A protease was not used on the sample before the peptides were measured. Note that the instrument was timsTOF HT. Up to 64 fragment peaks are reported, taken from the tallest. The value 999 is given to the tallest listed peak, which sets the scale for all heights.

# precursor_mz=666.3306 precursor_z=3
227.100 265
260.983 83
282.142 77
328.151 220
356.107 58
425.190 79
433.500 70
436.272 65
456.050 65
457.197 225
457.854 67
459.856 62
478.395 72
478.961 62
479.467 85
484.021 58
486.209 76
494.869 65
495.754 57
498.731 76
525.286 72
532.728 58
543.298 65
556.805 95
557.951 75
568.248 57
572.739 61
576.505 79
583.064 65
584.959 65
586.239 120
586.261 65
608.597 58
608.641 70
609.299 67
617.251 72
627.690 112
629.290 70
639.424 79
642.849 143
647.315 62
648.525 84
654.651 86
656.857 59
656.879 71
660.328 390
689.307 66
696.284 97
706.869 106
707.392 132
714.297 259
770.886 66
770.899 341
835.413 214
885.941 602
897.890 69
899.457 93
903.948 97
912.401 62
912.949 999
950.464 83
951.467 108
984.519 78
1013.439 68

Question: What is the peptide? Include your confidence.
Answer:
1) PETEEGAPTTSEEKKPIPG [99%]

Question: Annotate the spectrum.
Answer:
639.424,y(6)
984.519,y(9)
543.298,y(10)^2
770.899,y(15)^2
835.413,y(16)^2
885.941,y(17)^2
950.464,y(18)^2
227.100,b(2)
328.151,b(3)
457.197,b(4)
586.239,b(5)
714.297,b(7)
912.401,b(9)
1013.439,b(10)
912.949,b(17)^2
696.284,b(7)-H2O
903.948,b(17)-H2O^2
660.328,p-H2O^3